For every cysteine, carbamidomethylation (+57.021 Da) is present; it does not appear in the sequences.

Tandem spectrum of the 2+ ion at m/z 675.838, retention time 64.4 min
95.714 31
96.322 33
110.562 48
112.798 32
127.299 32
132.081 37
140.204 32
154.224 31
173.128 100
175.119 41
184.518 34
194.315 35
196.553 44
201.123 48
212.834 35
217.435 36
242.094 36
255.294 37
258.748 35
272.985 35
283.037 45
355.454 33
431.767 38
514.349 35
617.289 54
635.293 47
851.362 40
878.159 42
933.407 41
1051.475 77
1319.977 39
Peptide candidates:
1) SIVSLDTSQMNR [probable, 90%]
Mods: none; Elemental formula: C54H95N17O21S; Theoretical neutral mass: 1349.6609 Da; Matched intensity: 32%; Bonds covered: 5 of 11; Species: Sparus aurata; Observed mass: 1349.661 Da
Marked peaks: 173.13: a2, 175.12: y1, 201.12: b2, 617.29: y5-H2O, 635.29: y5, 851.36: y7, 1051.48: y9

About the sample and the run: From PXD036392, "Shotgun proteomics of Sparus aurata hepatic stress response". The sample was sourced from Sparus aurata. Experimental condition: material: liver; trial: hypoxia; time: 48 h. Digestion enzyme: trypsin. MS instrument: Q Exactive.